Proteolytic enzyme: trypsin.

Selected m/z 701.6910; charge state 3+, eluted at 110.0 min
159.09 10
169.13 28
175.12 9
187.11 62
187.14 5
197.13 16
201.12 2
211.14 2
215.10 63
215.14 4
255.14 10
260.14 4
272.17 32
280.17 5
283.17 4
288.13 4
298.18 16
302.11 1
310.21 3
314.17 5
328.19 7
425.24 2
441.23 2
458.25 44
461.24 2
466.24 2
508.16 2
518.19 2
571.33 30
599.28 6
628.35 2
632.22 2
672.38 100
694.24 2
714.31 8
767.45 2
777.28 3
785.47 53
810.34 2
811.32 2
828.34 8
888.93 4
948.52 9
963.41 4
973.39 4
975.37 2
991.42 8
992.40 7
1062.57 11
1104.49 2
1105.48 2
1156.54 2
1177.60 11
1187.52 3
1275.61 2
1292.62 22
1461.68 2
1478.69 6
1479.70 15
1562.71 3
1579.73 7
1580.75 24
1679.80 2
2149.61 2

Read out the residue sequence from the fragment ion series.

Precursor record: m/z 701.6910 | charge 3+ | neutral mass 2102.051 Da.

y ions read from the C-terminal end; the starting point is water plus a proton (19.018):
y1 175.12: +156.10 = R
y2 272.17: +97.05 = P
y3 458.25: +186.08 = W
y4 571.33: +113.08 = L/I
y5 672.38: +101.05 = T
y6 785.47: +113.09 = L/I
y7 948.52: +163.05 = Y
y8 1062.57: +114.05 = N
y9 1177.60: +115.03 = D
y10 1292.62: +115.02 = D
Subtract the last y ion from the whole peptide (MH+): 810.44 = a gap of unknown composition

b ladder from the N-terminus, baseline proton = 1.007:
b2 215.10: +214.09 = possibly D + V
b3 328.19: +113.09 = L/I
b4 425.24: +97.05 = P

b 425.24 plus y 1292.62 differs from the neutral mass plus two protons by 386.21 = a gap of unknown composition

Result: {214.09}LP{386.21}DDNYLTLWPR, incomplete where a mass is shown. L is written for L/I.

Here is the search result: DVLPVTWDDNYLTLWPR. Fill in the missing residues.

DV accounts for the 214.09 gap (calc. 214.095).
VTW accounts for the 386.21 gap (calc. 386.195).
Calculated mass 2102.047 Da; observed 2102.051 Da.

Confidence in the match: almost certain, 99%
Annotation: 672.38 [y5], 215.10 [b2], 187.11 [a2], 785.47 [y6], 458.25 [y3], 272.17 [y2], 571.33 [y4], 169.13 [int. PV-CO], 1292.62 [y10], 298.18 [int. PVT], 197.13 [int. PV], 1177.60 [y9], 1062.57 [y8], 159.09 [Imm-W], 255.14 [y2-NH3], 948.52 [y7], 175.12 [y1], 714.31 [int. PVTWDD], 328.19 [b3], 599.28 [int. PVTWD], 187.14 [int. LT-CO], 280.17 [int. PVT-H2O], 215.14 [int. LT], 288.13 [int. TW], 260.14 [int. TW-CO], 310.21 [int. VLP], 1562.71 [y12-NH3], 441.23 [y3-NH3], 1461.68 [y11-NH3], 425.24 [b4], 1275.61 [y10-NH3], 518.19 [int. TWDD], 211.14 [int. LP], 201.12 [int. VT], 767.45 [y6-H2O], 508.16 [int. DDNY], 302.11 [int. WD]